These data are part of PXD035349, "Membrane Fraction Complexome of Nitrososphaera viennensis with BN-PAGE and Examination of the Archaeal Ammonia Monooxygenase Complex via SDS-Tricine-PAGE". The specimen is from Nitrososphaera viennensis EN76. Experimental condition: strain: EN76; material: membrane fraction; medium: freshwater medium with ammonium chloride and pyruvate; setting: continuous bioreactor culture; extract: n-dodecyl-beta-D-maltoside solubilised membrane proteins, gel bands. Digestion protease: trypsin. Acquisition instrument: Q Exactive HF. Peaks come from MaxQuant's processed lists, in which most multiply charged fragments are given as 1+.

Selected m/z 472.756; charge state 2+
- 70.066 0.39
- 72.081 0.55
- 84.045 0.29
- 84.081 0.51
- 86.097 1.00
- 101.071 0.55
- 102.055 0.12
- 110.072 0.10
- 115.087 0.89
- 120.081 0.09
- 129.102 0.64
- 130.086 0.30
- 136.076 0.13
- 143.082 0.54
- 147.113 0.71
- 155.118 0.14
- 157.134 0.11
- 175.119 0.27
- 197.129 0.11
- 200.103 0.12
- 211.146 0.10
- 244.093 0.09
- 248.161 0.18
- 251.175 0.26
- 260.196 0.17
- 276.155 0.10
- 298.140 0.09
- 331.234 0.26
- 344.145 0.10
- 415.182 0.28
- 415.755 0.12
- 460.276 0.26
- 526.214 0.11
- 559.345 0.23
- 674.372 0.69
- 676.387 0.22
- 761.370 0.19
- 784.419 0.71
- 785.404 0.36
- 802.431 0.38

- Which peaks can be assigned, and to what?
  147.113 [y1 +K] | 260.196 [y2 +I] | 331.234 [y3 +A] | 460.276 [y4 +E] | 559.345 [y5 +V] | 674.372 [y6 +D] | 802.431 [y7 +Q] | 143.082 [b2 +AA] | 129.102 [y1-H2O] | 130.086 [y1-NH3] | 784.419 [y7-H2O] | 785.404 [y7-NH3] | 115.087 [a2] | 200.103 [int AQ] | 244.093 [int QD] | 344.145 [int DVE] | 415.182 [int DVEA] | 72.081 [imm(V)] | 84.045 [imm(E-H2O)] | 84.081 [imm(K-NH3)] | 86.097 [imm(L/I)] | 101.071 [imm(Q)] | 102.055 [imm(E)]

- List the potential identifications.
  AAQDVEAIK
Est. probability: 0.99

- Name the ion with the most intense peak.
  m/z: 86.097 | Ion: imm(L/I) | Description: the immonium ion of leucine or isoleucine

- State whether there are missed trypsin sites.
  No, none.

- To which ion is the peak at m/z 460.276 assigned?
  The peak at m/z 460.276 is assigned to y4, which represents the last 4 residues (EAIK), charge 1+.

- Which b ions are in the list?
  b2.